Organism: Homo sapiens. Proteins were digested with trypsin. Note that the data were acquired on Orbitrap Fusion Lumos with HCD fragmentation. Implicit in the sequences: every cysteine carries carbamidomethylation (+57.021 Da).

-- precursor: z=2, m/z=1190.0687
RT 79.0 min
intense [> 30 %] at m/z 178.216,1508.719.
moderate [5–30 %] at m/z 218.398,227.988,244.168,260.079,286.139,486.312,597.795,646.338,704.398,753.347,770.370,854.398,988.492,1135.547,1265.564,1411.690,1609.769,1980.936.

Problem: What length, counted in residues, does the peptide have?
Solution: Peptide length = 19 residues.

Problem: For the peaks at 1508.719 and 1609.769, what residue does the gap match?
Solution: The gap comes to 101.050. The residue that fits is threonine (T), residue mass 101.048.

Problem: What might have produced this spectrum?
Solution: DGLLENQTPEFFQDVCK(gg)PK, secure, 99%

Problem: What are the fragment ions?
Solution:
1508.719  y11
1609.769  y12
286.139  b3
854.398  b8-NH3
1135.547  y8
646.338  y4
1980.936  y15
988.492  y7
1411.690  y10
486.312  y3
753.347  b7-NH3
770.370  b7
244.168  y2

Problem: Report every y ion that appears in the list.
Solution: y2, y3, y4, y7, y8, y10, y11, y12 and y15.

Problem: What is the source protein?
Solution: Fatty acid synthase (FASN, P49327), residues 1977 to 1995.

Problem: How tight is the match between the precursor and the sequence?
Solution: Calculated m/z: 1190.0679; error: +0.7 ppm.

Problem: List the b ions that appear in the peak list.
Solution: b3 and b7.